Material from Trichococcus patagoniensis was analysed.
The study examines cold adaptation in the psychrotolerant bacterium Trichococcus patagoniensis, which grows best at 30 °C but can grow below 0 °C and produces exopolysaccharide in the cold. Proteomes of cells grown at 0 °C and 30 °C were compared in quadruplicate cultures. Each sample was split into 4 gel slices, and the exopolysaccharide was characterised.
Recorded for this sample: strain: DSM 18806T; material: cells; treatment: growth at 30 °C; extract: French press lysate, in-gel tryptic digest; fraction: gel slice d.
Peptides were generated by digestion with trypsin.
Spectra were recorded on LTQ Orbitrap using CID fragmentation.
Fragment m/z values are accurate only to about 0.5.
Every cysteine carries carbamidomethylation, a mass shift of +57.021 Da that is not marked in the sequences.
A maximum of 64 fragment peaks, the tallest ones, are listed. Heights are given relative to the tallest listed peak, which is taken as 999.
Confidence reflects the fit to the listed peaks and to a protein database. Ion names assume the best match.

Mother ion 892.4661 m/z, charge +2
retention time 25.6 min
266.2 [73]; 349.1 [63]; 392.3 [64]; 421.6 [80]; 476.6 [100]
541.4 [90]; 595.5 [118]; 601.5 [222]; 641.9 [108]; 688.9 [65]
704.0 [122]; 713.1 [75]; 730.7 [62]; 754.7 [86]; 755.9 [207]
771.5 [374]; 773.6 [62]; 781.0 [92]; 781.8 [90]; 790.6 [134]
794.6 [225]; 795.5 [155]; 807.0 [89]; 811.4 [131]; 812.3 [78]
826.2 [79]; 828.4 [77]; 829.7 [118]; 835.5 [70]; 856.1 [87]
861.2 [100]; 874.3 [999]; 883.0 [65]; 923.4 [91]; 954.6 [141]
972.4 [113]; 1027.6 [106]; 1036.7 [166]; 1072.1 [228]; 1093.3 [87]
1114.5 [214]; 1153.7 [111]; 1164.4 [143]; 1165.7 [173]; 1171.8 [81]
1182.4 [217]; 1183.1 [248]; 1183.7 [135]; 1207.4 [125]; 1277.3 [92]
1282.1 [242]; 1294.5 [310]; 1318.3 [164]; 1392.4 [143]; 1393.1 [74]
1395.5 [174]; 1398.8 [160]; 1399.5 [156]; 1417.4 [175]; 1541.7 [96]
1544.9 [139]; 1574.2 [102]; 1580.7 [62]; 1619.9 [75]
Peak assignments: 349.1 y3-18, 861.2 b9, 923.4 y8, 972.4 b10-17, 1093.3 y10, 1207.4 y11, 1294.5 y12, 1318.3 b13, 1395.5 y13, 1417.4 b14
Matches:
- VSTTTSNGLQTVEVYGK, fairly confident, 90%
PTMs: none | Elemental formula: C76H126N20O29 | Calculated mass: 1782.9000 Da | Precursor error: +9.9 ppm | Protein match: Putative enzyme in amino acid metabolism (C8U37_101173, A0A2T5IR93) | Position in protein: 71-87 | Organism: Trichococcus patagoniensis | Neutral mass: 1782.918 Da